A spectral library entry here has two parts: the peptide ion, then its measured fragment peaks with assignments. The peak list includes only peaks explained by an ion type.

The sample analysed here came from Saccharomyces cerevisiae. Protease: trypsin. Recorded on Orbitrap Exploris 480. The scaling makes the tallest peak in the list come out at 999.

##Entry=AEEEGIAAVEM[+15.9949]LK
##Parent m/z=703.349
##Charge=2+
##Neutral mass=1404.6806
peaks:
102.055 168 immonium E
129.103 173 y1-H2O
130.086 87 y1-NH3
147.115 127 y1
173.092 416 a2
201.087 599 b2
316.113 129 int. EEG
330.130 215 b3
407.234 191 y3
516.195 93 b5
536.274 128 y4
635.346 182 y5
642.381 186 y6-CH4SO
671.348 930 p-CH4SO++
706.385 403 y6
713.421 509 y7-CH4SO
777.415 999 y7
826.503 136 y8-CH4SO
883.528 253 y9-CH4SO
890.490 136 y8
947.530 436 y9
1076.561 155 y10
1205.618 112 y11
Estimated probability: 0.99